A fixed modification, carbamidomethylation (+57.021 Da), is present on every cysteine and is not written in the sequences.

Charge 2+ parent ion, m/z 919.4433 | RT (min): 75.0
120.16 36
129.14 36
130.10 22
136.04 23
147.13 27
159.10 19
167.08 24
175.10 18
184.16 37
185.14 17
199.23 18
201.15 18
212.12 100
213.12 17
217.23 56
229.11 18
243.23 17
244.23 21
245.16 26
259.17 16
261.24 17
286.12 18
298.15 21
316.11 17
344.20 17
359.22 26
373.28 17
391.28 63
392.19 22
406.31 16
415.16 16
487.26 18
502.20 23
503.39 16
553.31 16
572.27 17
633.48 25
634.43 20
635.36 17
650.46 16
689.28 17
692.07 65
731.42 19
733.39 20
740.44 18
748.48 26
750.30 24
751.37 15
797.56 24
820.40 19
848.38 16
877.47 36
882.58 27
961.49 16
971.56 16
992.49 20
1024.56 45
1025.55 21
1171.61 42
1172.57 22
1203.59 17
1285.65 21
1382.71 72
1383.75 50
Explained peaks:
147.13,y1 +K
391.28,y3 +PF
633.48,y5 +LE
748.48,y6 +D
877.47,y7 +E
1024.56,y8 +F
1171.61,y9 +F
1285.65,y10 +N
1382.71,y11 +P
692.07,y11 2+
797.56,y13 2+ +PN
245.16,b2 +MI
553.31,b5 +PNP
961.49,b8 +NFF
129.14,y1-H2O
373.28,y3-H2O
731.42,y6-NH3
650.46,b6-NH3
217.23,a2
120.16,imm(F)
392.19,y3 M+1
1025.55,y8 M+1
1172.57,y9 M+1
1383.75,y11 M+1
Putative peptide: MIPNPNFFEDLEPFK
Confidence in the match: high, 99%
Mass error: -2.0 ppm
Bond coverage: 10 of 14
Protein match: Calnexin (A0A913YSJ0)
Protein positions: 414-428
Organism: Exaiptasia diaphana
Observed mass: 1836.872 Da
Stretches of unproven order: M1-I2, P3-N4, L11-E12, P13-F14

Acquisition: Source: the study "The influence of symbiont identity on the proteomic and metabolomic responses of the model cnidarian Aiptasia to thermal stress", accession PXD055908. Sample from Exaiptasia diaphana. The study asks how the identity of the dinoflagellate symbiont (native Breviolum minutum versus non-native Symbiodinium microadriaticum or Durusdinium trenchii) shapes the host proteome and metabolome response of the anemone Aiptasia to heat stress. Inoculated anemones were kept at control temperature or ramped to 32 °C, with 5 replicate jars per symbiont and temperature, and the host fraction was analysed. Experimental condition: material: host tissue fraction (symbionts removed). The sample was digested using trypsin. Acquisition: HCD on Orbitrap Fusion Lumos. MS2 resolution: low (0.5 m/z tolerance).